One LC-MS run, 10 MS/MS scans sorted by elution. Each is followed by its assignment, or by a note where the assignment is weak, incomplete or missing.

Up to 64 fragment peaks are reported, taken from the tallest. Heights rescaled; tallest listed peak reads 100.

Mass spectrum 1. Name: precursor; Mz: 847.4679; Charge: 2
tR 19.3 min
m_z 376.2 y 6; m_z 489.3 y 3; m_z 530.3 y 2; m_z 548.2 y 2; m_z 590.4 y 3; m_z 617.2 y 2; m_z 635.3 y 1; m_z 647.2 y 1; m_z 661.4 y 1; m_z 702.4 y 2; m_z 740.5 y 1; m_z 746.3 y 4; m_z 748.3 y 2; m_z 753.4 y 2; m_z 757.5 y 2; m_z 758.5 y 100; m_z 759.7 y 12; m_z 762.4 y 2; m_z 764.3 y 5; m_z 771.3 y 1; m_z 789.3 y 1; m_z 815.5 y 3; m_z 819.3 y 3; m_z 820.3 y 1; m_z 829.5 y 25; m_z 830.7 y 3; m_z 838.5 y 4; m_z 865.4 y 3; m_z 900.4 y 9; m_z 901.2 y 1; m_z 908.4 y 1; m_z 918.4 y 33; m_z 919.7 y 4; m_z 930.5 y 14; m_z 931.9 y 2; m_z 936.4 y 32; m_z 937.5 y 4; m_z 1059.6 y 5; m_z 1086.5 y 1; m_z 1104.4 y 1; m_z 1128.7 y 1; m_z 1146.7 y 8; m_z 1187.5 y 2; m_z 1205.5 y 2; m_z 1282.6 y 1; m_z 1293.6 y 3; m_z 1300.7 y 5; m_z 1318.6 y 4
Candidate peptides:
* VATEFSETAPATLK(+229.16) | 99%
Cleavages seen: 10 of 13 | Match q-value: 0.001 | Taxon: Escherichia coli
Marked peaks: 376.2 = y_1+, 489.3 = y_2+, 590.4 = y_3+, 661.4 = y_4+, 746.3 = b_7-H2O+, 753.4 = y_12-H2O++, 758.5 = y_5+, 759.7 = y_5+ 13C, 764.3 = b_7+, 829.5 = y_6+, 838.5 = precursor-H2O++, 865.4 = b_8+, 918.4 = b_9-H2O+, 930.5 = y_7+, 936.4 = b_9+, 937.5 = b_9+ 13C, 1059.6 = y_8+, 1104.4 = b_11+, 1146.7 = y_9+, 1205.5 = b_12+, 1293.6 = y_10+, 1300.7 = b_13-H2O+, 1318.6 = b_13+

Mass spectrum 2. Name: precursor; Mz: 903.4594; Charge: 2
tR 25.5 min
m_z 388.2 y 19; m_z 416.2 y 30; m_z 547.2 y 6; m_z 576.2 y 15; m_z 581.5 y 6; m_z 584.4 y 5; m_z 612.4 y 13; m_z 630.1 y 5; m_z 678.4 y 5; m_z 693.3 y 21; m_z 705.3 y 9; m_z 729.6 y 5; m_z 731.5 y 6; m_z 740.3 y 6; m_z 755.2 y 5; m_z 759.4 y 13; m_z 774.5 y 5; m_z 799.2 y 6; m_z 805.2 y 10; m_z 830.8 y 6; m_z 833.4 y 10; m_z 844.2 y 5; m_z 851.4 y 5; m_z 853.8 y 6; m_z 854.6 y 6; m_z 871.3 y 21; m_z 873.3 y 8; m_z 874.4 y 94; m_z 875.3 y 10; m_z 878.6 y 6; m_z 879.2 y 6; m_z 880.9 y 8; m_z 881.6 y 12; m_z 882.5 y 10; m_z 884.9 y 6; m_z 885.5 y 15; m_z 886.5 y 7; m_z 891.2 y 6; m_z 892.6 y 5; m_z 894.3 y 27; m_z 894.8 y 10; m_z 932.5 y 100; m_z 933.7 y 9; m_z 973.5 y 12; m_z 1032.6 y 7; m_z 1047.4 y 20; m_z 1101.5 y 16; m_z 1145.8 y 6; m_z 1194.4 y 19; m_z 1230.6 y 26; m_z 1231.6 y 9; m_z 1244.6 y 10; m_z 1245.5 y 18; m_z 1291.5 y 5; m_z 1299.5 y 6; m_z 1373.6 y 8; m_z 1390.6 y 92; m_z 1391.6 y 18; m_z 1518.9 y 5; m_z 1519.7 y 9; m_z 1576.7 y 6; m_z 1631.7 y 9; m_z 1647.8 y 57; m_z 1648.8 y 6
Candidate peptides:
* (+229.16)-GEPVFDVQEC(+57.02)QIR | 99%
Cleavages seen: 9 of 12 | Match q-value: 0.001 | Taxon: Escherichia coli
Marked peaks: 388.2 = a_2+, 416.2 = y_3+ or b_2+, 576.2 = y_4+, 584.4 = a_4+, 612.4 = b_4+, 705.3 = y_5+, 731.5 = a_5+, 759.4 = b_5+, 833.4 = y_6+, 874.4 = b_6+, 875.3 = b_6+ 13C, 894.3 = precursor-H2O++, 932.5 = y_7+, 933.7 = y_7+ 13C, 973.5 = b_7+, 1047.4 = y_8+, 1101.5 = b_8+, 1194.4 = y_9+, 1230.6 = b_9+, 1231.6 = b_9+ 13C, 1390.6 = y_11+, 1391.6 = y_11+ 13C, 1519.7 = y_12+, 1631.7 = b_12+

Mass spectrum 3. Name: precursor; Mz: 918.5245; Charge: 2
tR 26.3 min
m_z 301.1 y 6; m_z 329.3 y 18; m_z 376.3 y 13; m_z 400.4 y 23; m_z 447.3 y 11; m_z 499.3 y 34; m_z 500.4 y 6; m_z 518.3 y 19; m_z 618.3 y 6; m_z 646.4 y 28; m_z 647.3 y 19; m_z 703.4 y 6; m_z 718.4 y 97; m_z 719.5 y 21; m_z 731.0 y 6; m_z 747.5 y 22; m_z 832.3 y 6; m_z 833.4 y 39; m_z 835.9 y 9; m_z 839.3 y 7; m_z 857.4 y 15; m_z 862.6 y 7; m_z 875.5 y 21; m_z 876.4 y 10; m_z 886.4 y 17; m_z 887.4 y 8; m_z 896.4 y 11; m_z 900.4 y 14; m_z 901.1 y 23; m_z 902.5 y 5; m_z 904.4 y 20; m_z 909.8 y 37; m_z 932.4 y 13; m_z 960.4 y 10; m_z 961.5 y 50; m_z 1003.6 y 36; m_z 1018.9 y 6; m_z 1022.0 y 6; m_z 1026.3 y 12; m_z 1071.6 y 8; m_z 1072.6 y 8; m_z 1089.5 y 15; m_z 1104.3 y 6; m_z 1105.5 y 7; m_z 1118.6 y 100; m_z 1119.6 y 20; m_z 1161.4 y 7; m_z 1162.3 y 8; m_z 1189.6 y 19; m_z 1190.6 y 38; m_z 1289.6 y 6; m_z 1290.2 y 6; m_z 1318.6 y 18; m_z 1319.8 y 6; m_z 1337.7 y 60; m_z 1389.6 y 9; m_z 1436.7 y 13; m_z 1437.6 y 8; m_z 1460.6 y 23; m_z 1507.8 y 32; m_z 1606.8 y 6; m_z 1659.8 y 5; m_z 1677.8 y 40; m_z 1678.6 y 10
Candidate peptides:
* (+229.16)-VAVFTQGAN(+0.98)AEAAK(+229.16) | 99%
Cleavages seen: 13 of 13 | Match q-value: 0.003 | Taxon: Escherichia coli
Marked peaks: 301.1 = a_1+, 329.3 = b_1+, 376.3 = y_1+, 400.4 = b_2+, 447.3 = y_2+, 499.3 = b_3+, 518.3 = y_3+, 618.3 = a_4+, 646.4 = b_4+, 718.4 = y_5+, 719.5 = y_5+ 13C, 747.5 = b_5+, 833.4 = y_6+, 857.4 = b_6-H2O+, 875.5 = b_6+, 876.4 = b_6+ 13C, 886.4 = y_7-H2O+, 904.4 = y_7+, 909.8 = precursor-H2O++, 932.4 = b_7+, 961.5 = y_8+, 1003.6 = b_8+, 1071.6 = y_9-H2O+, 1072.6 = y_9-NH3+, 1089.5 = y_9+, 1118.6 = b_9+, 1119.6 = b_9+ 13C, 1189.6 = b_10+, 1190.6 = y_10+, 1318.6 = b_11+, 1337.7 = y_11+, 1389.6 = b_12+, 1436.7 = y_12+, 1437.6 = y_12+ 13C, 1460.6 = b_13+, 1507.8 = y_13+

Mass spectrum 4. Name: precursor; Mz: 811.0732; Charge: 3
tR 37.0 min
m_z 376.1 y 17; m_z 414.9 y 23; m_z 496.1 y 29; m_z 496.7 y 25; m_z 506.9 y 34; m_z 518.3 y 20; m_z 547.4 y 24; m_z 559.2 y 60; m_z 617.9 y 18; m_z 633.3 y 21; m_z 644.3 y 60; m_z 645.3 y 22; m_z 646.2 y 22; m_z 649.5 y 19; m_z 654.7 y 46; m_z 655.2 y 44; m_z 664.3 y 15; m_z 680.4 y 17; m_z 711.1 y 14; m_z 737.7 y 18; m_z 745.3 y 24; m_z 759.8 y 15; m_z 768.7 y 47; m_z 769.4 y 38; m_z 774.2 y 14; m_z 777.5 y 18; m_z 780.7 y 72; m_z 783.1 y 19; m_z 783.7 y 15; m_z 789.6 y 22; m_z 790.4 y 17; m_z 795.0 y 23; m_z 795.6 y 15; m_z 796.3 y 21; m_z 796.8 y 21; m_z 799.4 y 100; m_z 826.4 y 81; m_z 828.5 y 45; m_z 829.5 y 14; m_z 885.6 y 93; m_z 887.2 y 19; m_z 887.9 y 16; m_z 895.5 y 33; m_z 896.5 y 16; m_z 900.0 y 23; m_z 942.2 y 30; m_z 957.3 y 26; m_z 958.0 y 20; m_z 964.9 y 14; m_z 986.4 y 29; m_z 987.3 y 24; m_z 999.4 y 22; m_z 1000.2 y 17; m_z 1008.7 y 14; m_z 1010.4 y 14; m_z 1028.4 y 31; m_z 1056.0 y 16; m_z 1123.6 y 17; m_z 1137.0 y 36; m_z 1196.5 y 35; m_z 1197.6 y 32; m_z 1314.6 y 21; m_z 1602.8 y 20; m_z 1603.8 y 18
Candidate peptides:
* (+229.16)-YRPETDMADLDN(+0.98)FDAAK(+229.16) | 99%
Cleavages seen: 9 of 16 | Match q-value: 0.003 | Taxon: Escherichia coli
Marked peaks: 376.1 = y_1+, 518.3 = y_3+, 633.3 = y_4+, 654.7 = b_9++, 680.4 = y_16+++, 768.7 = b_11++, 780.7 = y_5+, 826.4 = b_12++, 895.5 = y_6+, 896.5 = y_6+ 13C, 900.0 = b_13++, 942.2 = y_15++, 957.3 = b_14++, 1010.4 = y_7+, 1028.4 = b_16++, 1123.6 = y_8+

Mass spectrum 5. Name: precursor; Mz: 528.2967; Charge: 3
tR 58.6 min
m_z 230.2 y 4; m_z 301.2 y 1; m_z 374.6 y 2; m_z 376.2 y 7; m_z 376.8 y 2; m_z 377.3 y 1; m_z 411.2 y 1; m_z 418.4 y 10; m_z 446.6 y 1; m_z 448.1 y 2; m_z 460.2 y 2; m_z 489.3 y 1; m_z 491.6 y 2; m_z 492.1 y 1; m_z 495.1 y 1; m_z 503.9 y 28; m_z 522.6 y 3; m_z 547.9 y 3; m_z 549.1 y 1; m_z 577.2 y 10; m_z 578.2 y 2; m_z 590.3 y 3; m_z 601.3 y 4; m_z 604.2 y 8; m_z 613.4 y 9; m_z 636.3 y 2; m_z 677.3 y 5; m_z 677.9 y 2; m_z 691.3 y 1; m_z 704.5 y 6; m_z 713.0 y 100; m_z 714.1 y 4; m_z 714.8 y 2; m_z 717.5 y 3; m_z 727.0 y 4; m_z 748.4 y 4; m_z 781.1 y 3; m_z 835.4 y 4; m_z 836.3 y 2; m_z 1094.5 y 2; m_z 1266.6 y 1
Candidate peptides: unassigned

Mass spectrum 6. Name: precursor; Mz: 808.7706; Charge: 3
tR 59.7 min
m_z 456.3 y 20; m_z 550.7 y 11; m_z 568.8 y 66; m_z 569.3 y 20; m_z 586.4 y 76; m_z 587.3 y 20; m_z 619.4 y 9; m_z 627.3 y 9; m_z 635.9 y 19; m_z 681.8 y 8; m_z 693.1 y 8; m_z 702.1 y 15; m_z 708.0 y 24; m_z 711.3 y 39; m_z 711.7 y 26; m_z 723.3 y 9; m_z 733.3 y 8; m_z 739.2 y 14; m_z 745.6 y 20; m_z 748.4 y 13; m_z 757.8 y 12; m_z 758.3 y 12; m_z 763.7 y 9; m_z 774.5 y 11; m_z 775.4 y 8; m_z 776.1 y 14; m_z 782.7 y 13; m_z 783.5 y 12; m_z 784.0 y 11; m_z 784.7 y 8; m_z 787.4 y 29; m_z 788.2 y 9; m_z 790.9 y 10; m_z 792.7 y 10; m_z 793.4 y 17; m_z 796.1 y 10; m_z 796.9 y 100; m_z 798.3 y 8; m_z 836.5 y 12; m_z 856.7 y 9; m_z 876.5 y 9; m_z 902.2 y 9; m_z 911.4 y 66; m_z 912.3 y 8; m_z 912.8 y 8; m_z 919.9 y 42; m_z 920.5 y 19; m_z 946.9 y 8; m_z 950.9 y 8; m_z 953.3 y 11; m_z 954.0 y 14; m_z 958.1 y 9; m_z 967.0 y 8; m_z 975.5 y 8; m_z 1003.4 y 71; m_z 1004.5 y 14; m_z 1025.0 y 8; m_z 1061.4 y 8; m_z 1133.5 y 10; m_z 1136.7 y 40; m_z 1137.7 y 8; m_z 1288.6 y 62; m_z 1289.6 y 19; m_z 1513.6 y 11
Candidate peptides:
* (+229.16)-N(+0.98)GDMLNQPSTPQPDIPLK(+229.16) | 70%
* (+229.16)-NGDMLN(+0.98)QPSTPQPDIPLK(+229.16) | 15%
* (+229.16)-NGDMLNQ(+0.98)PSTPQPDIPLK(+229.16) | 5%
Localization is not certain.
Taxon: Escherichia coli
Marked peaks, assuming the first: 456.3 = y_6++, 568.8 = y_8++, 586.4 = y_3+, 587.3 = y_3+ 13C, 619.4 = y_9++, 635.9 = b_10-H2O++, 711.3 = y_11++, 733.3 = a_5+, 748.4 = b_12-H2O++, 757.8 = b_12++, 796.9 = b_13-H2O++, 911.4 = y_6+, 912.3 = y_6+ 13C, 919.9 = b_15++, 975.5 = a_7+, 1003.4 = b_7+, 1004.5 = b_7+ 13C, 1025.0 = b_17++, 1136.7 = y_8+, 1137.7 = y_8+ 13C, 1288.6 = b_10+, 1289.6 = b_10+ 13C, 1513.6 = b_12+

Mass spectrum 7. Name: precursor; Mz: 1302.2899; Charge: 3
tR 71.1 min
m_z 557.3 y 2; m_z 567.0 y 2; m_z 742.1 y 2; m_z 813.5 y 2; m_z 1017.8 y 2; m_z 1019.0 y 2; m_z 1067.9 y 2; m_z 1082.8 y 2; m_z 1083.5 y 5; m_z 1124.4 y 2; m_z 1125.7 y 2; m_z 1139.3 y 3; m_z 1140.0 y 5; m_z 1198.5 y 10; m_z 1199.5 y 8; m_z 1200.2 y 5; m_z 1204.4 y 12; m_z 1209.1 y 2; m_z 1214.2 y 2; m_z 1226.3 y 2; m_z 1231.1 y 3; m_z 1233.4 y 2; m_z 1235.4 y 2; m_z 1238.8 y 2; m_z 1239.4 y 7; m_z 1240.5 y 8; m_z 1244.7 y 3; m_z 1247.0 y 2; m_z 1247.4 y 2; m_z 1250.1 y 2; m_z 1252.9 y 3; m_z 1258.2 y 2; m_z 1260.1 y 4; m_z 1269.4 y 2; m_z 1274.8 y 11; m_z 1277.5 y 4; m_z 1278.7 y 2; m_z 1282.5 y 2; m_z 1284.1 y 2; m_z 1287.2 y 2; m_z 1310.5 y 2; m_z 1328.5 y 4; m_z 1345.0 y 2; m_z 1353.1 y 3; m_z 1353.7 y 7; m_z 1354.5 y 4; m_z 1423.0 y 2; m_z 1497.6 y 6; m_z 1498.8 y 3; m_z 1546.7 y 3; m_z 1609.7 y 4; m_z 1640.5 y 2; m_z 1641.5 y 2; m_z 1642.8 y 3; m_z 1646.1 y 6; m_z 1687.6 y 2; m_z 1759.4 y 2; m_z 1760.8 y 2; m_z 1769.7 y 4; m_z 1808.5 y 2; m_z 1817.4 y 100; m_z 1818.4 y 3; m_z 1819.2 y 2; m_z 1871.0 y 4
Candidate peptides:
* (+229.16)-TPEGQAPEEIIMDQ(+0.98)HEEIEAVEPEASAEQVDPR at M+1 | 60%
* (+229.16)-TPEGQAPEEIIMDQHEEIEAVEPEASAEQ(+0.98)VDPR at M+1 | 10%
* (+229.16)-TPEGQAPEEIIMDQHEEIEAVEPEASAEQVDPR at M+2 | 10%
* (+229.16)-TPEGQ(+0.98)APEEIIMDQHEEIEAVEPEASAEQVDPR at M+1 | 5%
A deamidated peptide is hard to tell from a heavier isotope of the unmodified one.
Taxon: Escherichia coli
Marked peaks, assuming the first: 557.3 = b_3+, 813.5 = b_6+, 1198.5 = y_11+, 1199.5 = y_11+ 13C, 1204.4 = b_19++, 1310.5 = y_12-NH3+, 1353.7 = b_22++, 1609.7 = y_15-NH3+, 1759.4 = b_30++, 1769.7 = b_14+

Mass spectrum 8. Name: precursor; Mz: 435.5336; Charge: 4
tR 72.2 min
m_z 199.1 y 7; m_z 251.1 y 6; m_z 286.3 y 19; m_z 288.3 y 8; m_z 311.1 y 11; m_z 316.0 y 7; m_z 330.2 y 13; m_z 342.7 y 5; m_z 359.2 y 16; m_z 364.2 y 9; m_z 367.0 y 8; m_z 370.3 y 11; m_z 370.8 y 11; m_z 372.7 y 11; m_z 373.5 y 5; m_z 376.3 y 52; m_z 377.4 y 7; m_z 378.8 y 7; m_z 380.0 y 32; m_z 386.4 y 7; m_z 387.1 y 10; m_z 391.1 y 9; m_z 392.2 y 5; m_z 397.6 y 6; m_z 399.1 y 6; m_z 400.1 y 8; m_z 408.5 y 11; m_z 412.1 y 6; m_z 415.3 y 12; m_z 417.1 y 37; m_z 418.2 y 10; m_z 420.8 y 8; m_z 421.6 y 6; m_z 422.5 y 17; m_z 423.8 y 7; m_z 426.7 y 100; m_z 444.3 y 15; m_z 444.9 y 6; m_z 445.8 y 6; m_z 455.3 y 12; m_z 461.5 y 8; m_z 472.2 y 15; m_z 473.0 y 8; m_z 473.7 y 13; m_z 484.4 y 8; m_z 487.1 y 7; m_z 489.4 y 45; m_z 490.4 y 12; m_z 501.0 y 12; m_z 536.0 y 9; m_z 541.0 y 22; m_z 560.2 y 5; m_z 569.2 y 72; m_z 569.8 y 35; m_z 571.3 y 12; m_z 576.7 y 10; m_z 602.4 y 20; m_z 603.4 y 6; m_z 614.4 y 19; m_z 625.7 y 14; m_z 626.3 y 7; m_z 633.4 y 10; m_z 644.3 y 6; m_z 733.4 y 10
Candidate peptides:
* K(+229.16)GPFIDLHLLK(+229.16) | 65%
* (+229.16)-KGPFIDLHLLK(+229.16) | 30%
Localization is not certain.
Taxon: Escherichia coli
Marked peaks, assuming the first: 330.2 = b_4++ or a_1+, 370.3 = y_4++, 376.3 = y_1+, 377.4 = y_1+ 13C, 380.0 = b_8+++, 387.1 = b_5++ or a_2+, 415.3 = b_2+, 426.7 = y_5++, 444.3 = b_6++, 489.4 = y_2+, 490.4 = y_2+ 13C, 501.0 = b_7++, 541.0 = y_7++, 569.2 = b_8++, 602.4 = y_3+, 603.4 = y_3+ 13C, 614.4 = y_8++

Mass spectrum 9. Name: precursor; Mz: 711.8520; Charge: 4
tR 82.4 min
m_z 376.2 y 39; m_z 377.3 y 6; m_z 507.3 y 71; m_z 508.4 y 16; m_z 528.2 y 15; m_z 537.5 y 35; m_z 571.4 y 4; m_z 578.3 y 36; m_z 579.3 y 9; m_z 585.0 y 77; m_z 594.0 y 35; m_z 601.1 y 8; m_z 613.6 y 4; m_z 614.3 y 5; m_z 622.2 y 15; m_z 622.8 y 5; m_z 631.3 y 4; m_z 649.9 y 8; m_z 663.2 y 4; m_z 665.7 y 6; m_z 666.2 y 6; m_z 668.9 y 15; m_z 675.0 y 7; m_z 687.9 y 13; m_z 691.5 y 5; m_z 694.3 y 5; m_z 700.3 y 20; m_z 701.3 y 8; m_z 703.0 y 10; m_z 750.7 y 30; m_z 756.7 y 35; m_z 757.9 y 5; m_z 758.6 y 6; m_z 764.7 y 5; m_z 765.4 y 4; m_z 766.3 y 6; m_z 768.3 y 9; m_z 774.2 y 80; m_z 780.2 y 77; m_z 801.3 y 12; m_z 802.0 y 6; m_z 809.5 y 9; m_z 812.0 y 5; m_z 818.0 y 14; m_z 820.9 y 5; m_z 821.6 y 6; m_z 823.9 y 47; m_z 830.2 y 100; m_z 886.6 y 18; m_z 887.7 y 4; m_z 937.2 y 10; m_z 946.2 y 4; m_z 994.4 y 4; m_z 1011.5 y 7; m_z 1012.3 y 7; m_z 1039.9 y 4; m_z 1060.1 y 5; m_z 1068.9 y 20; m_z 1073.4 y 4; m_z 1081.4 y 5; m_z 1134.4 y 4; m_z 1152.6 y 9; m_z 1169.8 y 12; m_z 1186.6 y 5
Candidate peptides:
* (+229.16)-N(+0.98)GQAVGTNTIGSSEAC(+57.02)MLGGMAMK(+229.16) | 85%
* (+229.16)-NGQ(+0.98)AVGTNTIGSSEAC(+57.02)MLGGMAMK(+229.16) | 5%
Localization is not certain.
Cleavages seen: 13 of 23 | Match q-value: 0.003
Marked peaks, assuming the first: 376.2 = y_1+, 377.3 = y_1+ 13C, 507.3 = y_2+, 508.4 = y_2+ 13C, 578.3 = y_3+, 579.3 = y_3+ 13C, 594.0 = b_10++, 614.3 = y_9++, 649.9 = y_10++, 700.3 = b_5+, 701.3 = b_5+ 13C, 766.3 = y_5+, 774.2 = b_14++, 801.3 = y_13++, 809.5 = b_15++, 820.9 = y_14-H2O++, 830.2 = y_14++, 886.6 = y_15++, 937.2 = y_16++, 1011.5 = b_18++, 1068.9 = b_20++, 1169.8 = b_22++, 1186.6 = b_10+

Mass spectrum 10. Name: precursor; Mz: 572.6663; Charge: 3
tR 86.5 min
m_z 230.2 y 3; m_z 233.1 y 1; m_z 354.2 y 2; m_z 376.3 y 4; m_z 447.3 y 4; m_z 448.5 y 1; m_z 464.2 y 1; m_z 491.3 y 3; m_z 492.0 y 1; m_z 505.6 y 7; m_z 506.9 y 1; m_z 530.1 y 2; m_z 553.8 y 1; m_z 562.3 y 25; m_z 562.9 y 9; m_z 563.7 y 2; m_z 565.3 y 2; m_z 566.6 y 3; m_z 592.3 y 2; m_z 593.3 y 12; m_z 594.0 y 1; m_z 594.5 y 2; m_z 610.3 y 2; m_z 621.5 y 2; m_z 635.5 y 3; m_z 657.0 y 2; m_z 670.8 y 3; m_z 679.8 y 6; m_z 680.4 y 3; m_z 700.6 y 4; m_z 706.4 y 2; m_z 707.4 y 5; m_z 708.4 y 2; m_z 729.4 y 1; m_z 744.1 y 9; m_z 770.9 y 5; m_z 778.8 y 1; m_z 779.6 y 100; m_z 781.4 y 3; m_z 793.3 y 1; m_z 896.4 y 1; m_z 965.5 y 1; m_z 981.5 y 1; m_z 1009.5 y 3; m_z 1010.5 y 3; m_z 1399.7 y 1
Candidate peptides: unidentified

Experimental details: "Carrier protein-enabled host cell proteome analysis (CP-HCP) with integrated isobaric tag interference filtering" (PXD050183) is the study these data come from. The origin of the sample is Escherichia coli. Recorded for this sample: strain: DH5-alpha; material: cell lysate digest; medium: LB broth. The protease used was trypsin. Spectra were recorded on Orbitrap Fusion using CID fragmentation. Low-resolution MS/MS; allow 0.5 m/z on fragment masses.